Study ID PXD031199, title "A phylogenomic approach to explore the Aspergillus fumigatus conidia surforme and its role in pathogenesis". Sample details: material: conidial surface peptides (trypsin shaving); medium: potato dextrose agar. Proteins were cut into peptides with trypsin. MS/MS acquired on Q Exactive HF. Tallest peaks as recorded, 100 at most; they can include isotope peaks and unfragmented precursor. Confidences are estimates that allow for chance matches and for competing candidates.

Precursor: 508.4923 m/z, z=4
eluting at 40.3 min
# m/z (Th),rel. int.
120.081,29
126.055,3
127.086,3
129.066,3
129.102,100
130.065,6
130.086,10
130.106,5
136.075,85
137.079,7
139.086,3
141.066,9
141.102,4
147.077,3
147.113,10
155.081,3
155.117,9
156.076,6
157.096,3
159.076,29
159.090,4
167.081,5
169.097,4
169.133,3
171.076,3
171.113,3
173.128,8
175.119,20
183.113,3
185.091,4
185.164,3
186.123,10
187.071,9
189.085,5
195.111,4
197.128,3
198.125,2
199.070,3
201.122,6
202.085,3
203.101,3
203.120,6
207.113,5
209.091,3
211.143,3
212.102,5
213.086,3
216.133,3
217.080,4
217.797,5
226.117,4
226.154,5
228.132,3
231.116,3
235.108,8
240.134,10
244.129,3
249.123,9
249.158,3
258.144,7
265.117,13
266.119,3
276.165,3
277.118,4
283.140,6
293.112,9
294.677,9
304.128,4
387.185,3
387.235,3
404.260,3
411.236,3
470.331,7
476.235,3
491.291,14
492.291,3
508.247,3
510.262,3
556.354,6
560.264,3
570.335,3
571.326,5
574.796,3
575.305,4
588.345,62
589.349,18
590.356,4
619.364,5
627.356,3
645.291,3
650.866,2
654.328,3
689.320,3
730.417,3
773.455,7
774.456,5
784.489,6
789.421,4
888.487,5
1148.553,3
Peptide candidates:
1. DAYEFEKEMDGKPSKTR, 99%
Formula: C87H135N23O31S
Theoretical neutral mass: 2029.9415 Da
Error: -0.7 ppm
Peak identities: 136.075 = imm Y | 588.345 = y5+ | 159.076 = a2+ | 120.081 = imm F | 175.119 = y1+ | 589.349 = y5+ M+1 | 491.291 = y4+ | 294.677 = y5++ | 187.071 = b2+ | 137.079 = imm Y M+1 | 773.455 = y7+ | 774.456 = y7+ M+1 | 571.326 = y5-NH3+ | 888.487 = y8+ | 590.356 = y5+ M+2 | 387.235 = y7++ | 492.291 = y4+ M+1 | 510.262 = y9++ | 276.165 = y2+ | 387.185 = int. EKE | 404.260 = y3+ | 1148.553 = y10+ | 574.796 = y10++ | 570.335 = y5-H2O+